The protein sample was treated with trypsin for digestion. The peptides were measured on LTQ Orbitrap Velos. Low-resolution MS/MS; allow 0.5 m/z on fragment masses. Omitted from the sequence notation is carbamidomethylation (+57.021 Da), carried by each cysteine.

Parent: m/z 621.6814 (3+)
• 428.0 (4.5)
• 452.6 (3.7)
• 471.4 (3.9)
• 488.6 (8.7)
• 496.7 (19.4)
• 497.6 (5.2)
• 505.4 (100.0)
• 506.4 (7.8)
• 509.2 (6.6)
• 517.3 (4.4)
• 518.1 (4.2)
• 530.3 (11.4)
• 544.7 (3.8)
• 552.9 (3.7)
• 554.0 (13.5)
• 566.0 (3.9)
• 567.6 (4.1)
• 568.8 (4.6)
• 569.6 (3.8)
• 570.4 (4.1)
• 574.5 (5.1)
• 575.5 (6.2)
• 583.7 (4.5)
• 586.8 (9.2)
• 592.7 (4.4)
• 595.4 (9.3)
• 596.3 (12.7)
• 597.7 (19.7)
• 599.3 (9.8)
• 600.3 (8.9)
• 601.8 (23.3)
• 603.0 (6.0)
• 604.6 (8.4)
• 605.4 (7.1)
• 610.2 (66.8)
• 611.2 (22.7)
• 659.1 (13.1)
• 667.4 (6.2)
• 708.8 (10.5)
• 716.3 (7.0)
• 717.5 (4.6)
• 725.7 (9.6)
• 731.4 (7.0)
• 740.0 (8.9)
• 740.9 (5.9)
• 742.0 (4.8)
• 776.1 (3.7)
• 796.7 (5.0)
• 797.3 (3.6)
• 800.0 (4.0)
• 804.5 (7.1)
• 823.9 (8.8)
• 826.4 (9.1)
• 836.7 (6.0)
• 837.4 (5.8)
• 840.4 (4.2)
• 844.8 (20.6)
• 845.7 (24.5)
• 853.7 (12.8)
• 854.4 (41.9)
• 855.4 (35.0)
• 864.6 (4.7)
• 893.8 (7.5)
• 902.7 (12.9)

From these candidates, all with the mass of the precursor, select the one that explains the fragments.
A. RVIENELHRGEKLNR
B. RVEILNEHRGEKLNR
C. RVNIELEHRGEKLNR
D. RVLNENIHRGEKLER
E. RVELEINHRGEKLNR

The answer is B.

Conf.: secure
Fragment annotation:
ion	m/z
y8++	505.4
b7 or y14++	854.4
b14++ or y14-H2O++	844.8
y4	530.3
y12++	740.0
y6	716.3